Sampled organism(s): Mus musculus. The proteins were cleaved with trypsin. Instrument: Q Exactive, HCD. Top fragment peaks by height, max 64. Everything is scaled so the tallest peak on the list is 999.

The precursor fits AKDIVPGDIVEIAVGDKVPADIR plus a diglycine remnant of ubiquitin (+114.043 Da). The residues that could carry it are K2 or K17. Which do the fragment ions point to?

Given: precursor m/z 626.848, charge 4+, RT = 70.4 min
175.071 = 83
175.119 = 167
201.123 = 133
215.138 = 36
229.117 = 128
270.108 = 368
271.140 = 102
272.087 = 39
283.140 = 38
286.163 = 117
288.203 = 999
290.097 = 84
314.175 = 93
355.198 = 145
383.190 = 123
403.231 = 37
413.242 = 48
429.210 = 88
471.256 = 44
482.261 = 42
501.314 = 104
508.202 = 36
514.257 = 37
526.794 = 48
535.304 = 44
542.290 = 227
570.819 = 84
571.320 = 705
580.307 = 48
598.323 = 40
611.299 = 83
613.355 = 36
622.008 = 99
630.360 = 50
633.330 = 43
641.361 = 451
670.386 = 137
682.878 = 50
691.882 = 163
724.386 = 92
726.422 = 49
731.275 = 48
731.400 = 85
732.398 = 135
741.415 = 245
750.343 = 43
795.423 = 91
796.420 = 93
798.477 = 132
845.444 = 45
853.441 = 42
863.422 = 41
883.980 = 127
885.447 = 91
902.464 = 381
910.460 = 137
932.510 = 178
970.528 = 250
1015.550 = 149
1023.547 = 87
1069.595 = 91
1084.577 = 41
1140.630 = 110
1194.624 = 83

Ion(s) b(5) at 641.361, y(14)^2+ at 741.415 and y(9) at 970.528: match for K2, no match for K17. Assigned site K2: AK[GG]DIVPGDIVEIAVGDKVPADIR.

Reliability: firm
Matched peaks:
y(2) 288.20
y(5) 571.32
b(5) 641.36
internal PGD 270.11
y(9) 970.53
y(14)^2+ 741.42
b(4) 542.29
y(18)^2+ 932.51
y(1) 175.12
y(13)^2+ 691.88
b(8) 910.46
y(6) 670.39
internal DI-CO 201.12
y(7) 798.48
internal DI 229.12
y(17)^2+ 883.98
internal PGDI 383.19
y(5)^2+ 286.16
y(11) 1140.63
y(18)^3+ 622.01
b(7) isotope 796.42
b(7) 795.42
y(10) 1069.60
b(3) 429.21
b(9) 1023.55
y(11)^2+ 570.82
internal PGDIVE 611.30
b(12)^2+ 682.88
y(10)-NH3^2+ 526.79
b(16)-NH3^2+ 845.44
y(10)^2+ 535.30
internal K[GG]DI 471.26
internal PGDIV 482.26
y(3) 403.23